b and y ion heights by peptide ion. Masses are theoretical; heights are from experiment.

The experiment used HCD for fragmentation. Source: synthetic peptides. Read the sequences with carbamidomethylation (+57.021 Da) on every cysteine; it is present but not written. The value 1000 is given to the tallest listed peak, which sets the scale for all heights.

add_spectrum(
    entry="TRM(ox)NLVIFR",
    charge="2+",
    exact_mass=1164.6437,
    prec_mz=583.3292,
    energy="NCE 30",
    mass_to_charge=[175.119,258.156,322.187,435.271,534.340,647.424,731.387,761.467,908.502,991.539],
    y=[1000,100,200,230,240,80,260,200,360,290],
    annotation=["y1","b2","y2","y3","y4","y5","b6","y6","y7","b8"]
)

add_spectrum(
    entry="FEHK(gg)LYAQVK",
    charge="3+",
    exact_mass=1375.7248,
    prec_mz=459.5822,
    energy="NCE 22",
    mass_to_charge=[147.113,246.181,277.118,304.674,328.661,361.216,374.240,385.203,414.177,445.277,466.735,482.285,502.253,550.814,566.283,608.340,615.336,656.315,721.424,769.399,1131.558],
    y=[90,60,110,90,140,50,70,640,150,600,290,190,50,450,90,1000,270,80,200,100,20],
    annotation=["y1","y2","b2","y5++","b4++","y6++","y3","b5++","b3","y4","b6++","y7++","b7++","y8++","b8++","y5","y9++","b4","y6","b5","b8"]
)

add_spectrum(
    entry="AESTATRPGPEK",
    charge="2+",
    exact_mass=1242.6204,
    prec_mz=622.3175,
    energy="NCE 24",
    mass_to_charge=[147.113,201.087,288.119,373.208,389.167,428.238,460.204,478.762,522.278,527.282,549.265,561.251,586.799,683.383,717.353,784.431,855.468,871.427,956.516,1043.548,1097.522],
    y=[110,280,70,30,30,20,30,140,1000,360,30,10,130,80,330,230,220,20,120,300,130],
    annotation=["y1","b2","b3","y3","b4","y8++","b5","y9++","y10++","y5","b11++","b6","y11++","y6","b7","y7","y8","b9","y9","y10","b11"]
)

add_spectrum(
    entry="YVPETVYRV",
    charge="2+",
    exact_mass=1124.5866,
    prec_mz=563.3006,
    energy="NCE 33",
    mass_to_charge=[263.139,274.187,432.235,437.251,536.319,637.367,766.409,863.462],
    y=[80,20,540,100,110,740,480,1000],
    annotation=["b2","y2","y7++","y3","y4","y5","y6","y7"]
)